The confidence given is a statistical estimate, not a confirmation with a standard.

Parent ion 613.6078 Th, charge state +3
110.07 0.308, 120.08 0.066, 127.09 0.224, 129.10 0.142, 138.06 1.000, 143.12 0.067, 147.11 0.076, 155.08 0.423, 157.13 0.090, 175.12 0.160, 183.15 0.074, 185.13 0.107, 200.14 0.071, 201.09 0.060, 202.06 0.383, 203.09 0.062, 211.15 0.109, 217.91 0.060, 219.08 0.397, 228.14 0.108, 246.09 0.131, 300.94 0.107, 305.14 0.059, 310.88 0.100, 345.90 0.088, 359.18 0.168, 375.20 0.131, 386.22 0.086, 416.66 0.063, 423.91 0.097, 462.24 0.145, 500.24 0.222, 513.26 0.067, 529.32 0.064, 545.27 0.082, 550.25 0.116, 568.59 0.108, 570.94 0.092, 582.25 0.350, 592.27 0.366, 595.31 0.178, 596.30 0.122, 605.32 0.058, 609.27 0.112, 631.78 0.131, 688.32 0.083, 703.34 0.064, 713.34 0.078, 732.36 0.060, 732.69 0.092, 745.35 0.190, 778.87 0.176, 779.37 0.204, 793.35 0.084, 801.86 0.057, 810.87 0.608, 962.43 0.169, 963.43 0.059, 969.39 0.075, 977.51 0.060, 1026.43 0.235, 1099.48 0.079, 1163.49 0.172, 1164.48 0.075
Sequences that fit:
#1 AM[Oxidation]MNIVHGSDSAM[Oxidation]SAER, 99%
Formula: C71H119N23O28S3
Error: +14.1 ppm
Intensity explained: 50%
Cleavages seen: 10 of 16
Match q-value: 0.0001
Measured neutral mass: 1837.802 Da
Order taken from the database: A1-M2, G8-A12, A15-E16
Peak assignments: 175.12 y1; 375.20 y3; 462.24 y4; 609.27 y5; 305.14 y5++; 1026.43 y10; 1163.49 y11; 582.25 y11++; 631.78 y12++; 688.32 y13++; 745.35 y14++; 810.87 y15++; 219.08 b2; 962.43 y10-CH4SO; 1099.48 y11-CH4SO; 550.25 y11-CH4SO++; 713.34 y14-CH4SO++; 778.87 y15-CH4SO++; 801.86 y15-H2O++; 155.08 b2-CH4SO; 592.27 precursor-CH4SO+++; 359.18 internal MNI; 110.07 Imm-H; 779.37 y15-CH4SO++ isotope

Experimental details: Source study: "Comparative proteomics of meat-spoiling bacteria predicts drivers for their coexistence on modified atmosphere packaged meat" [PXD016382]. The sample: material: bacterial cells; medium: meat simulation medium; time: exponential growth phase. Protein digestion was performed with trypsin. Measured on Q Exactive HF-X (HCD).